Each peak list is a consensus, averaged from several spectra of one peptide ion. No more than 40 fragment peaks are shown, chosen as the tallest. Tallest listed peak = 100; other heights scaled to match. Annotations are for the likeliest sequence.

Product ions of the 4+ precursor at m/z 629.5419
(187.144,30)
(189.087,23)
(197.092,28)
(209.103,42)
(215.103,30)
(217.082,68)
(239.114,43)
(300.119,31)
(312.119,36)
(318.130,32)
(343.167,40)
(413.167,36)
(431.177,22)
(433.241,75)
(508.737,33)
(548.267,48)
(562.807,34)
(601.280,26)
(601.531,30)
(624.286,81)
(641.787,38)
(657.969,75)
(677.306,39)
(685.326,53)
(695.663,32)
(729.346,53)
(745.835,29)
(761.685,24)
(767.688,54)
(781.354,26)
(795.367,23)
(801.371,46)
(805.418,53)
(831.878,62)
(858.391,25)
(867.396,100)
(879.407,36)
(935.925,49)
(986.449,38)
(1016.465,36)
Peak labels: 433.241 = y5, 548.267 = y6 +D, 685.326 = y7 +H, 343.167 = y7^2+, 879.407 = y9 +GH, 1016.465 = y10 +H, 508.737 = y10^2+, 641.787 = y12^2+ +HE, 677.306 = y13^2+ +A, 745.835 = y14^2+ +H, 781.354 = y15^2+ +A, 831.878 = y16^2+ +T, 867.396 = y17^2+ +A, 935.925 = y18^2+ +H, 624.286 = y18^3+, 986.449 = y19^2+ +T, 657.969 = y19^3+, 695.663 = y20^3+ +L, 729.346 = y21^3+ +T, 767.688 = y22^3+ +D, 801.371 = y23^3+ +T, 601.280 = y23^4+, 215.103 = b2 +(ac)-AT, 431.177 = b4 +DT, 858.391 = y17-H2O^2+, 197.092 = b2-H2O, 312.119 = b3-H2O, 413.167 = b4-H2O, 189.087 = internal-TD-CO, 209.103 = internal-HA, 217.082 = internal-TD, 239.114 = internal-TH, 300.119 = internal-TDT-H2O, 318.130 = internal-TDT, 601.531 = y23^4+ iso1
Proposed peptide: (ac)-ATDTLTHATAHAHEHGHHDAGGTK
Est. probability: 99%
Modified residues: acetylation on the N-terminus
Intensity explained: 90%
Bonds covered: 17 of 23
Taxon: Escherichia coli

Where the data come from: The sample material stems from Escherichia coli. Fragmentation: HCD.